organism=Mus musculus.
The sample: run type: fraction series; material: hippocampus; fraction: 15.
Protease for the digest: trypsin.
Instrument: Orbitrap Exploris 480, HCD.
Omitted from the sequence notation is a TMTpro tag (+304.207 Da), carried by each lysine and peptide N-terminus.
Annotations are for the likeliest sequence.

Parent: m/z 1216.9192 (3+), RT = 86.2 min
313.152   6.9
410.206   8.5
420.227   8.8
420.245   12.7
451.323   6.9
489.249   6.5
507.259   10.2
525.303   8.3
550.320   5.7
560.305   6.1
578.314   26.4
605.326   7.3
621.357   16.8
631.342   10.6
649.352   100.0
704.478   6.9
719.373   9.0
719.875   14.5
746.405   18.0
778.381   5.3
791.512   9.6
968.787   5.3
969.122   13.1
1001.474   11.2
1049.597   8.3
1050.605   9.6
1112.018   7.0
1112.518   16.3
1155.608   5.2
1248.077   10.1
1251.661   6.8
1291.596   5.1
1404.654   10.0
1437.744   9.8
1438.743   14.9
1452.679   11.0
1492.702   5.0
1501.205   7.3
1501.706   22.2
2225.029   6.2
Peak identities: y1 +K 451.323; y3 +PR 704.478; y4 +S 791.512; y6 +EE 1049.597; y6^2 525.303; y8 +SD 1251.661; y9 +W 1437.744; y9^2 719.373; y17^2 1112.018; b1 +D 420.245; b3 +GT 578.314; b4 +A 649.352; b5 +P 746.405; b9 1155.608; b3-H2O 560.305; b4-H2O 631.342; a3 550.320; a4 621.357; int(PQS) 313.152; int(PPQS) 410.206; int(PPPQ) 420.227; int(PPPQS) 507.259; y9^2+i 719.875; y6+i 1050.605; y17^2+i 1112.518; y9+i 1438.743
Sequence: DGTAPPPQSPSSPGSGQDEDWSDEESPRK (confidence 90%)
Modified residues: only the fixed ones
Molecular formula: C141[13C]14H236N38[15N]4O59
Theoretical neutral mass: 3647.7109 Da
Precursor error: +6.8 ppm
Share of listed intensity explained: 74%
Bonds covered: 12 of 28
From protein: Protein kinase C and casein kinase II substrate protein 3 (Pacsin3, Q99JB8)
Location: 333-361
Neutral mass: 3647.736 Da